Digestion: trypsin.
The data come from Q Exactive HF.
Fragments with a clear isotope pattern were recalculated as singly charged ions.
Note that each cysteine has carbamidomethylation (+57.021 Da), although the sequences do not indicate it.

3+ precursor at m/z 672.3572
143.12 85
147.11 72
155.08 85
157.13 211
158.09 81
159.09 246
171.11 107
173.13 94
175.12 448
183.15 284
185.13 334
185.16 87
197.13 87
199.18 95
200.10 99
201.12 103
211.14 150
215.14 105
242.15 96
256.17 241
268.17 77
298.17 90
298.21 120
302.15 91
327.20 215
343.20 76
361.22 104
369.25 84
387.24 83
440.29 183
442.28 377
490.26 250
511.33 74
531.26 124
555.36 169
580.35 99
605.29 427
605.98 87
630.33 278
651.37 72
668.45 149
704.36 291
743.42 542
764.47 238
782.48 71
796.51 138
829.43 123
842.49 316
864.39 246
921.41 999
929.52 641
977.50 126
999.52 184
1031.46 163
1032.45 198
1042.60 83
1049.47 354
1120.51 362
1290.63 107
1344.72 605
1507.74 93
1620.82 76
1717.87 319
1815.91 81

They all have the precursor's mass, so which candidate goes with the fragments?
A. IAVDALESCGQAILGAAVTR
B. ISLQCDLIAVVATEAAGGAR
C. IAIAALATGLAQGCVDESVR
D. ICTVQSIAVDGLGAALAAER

It's C: IAIAALATGLAQGCVDESVR. The b and y ions that match come to 2 for A, 2 for B, 16 for C and 1 for D.

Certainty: very strong
Ions assigned:
  143.12 internal-GL-CO
  157.13 a2
  158.09 y1-NH3
  171.11 internal-GL
  175.12 y1
  185.13 b2
  200.10 internal-AQ
  242.15 internal-GLA
  256.17 internal-AIA
  298.21 b3
  327.20 internal-AIAA
  343.20 internal-LATG
  361.22 y3
  369.25 b4
  440.29 b5
  490.26 y4
  605.29 y5
  704.36 y6
  764.47 b9-H2O
  782.48 b9
  864.39 y7
  921.41 y8
  1031.46 y9-H2O
  1032.45 y9-NH3
  1049.47 y9
  1120.51 y10
  1290.63 y12
  1717.87 y17